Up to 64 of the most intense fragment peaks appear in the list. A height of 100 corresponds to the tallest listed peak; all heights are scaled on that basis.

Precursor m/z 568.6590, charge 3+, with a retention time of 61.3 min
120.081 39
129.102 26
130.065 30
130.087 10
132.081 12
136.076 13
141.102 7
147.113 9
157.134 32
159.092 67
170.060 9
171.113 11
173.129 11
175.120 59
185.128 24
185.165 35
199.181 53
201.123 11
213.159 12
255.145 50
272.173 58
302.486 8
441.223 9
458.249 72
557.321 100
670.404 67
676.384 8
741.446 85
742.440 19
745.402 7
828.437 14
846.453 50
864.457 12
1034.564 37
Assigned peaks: y1 +R (175.120) | y2 +P (272.173) | y3 +W (458.249) | y4 +V (557.321) | y5 +L (670.404) | y6 +A (741.446) | b2 +VL (213.159) | b7 (676.384) | b9 +ST (864.457) | b11 +VA (1034.564) | y2-NH3 (255.145) | y3-NH3 (441.223) | b8-H2O (745.402) | b9-H2O (846.453) | a2 (185.165) | LA-CO internal (157.134) | VA internal (171.113) | TV-CO internal (173.129) | LA internal (185.128) | TV internal (201.123) | imm W (159.092)
Proposed sequence: VLAHGPTSTVALVWPR
Assignment confidence: 99%
Close rivals: none close
Mods: none
Calculated monoisotopic mass: 1702.9519 Da
Precursor error: +1.9 ppm
Share of listed intensity explained: 77%
Backbone bonds with an ion: 9 of 15
Measured neutral mass: 1702.955 Da

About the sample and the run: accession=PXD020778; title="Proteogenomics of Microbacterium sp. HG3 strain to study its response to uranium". The sample is from Microbacterium sp. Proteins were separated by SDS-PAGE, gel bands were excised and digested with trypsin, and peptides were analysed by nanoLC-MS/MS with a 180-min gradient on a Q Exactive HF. The sample was digested using trypsin. The mass spectrometer used for acquisition was Q Exactive HF.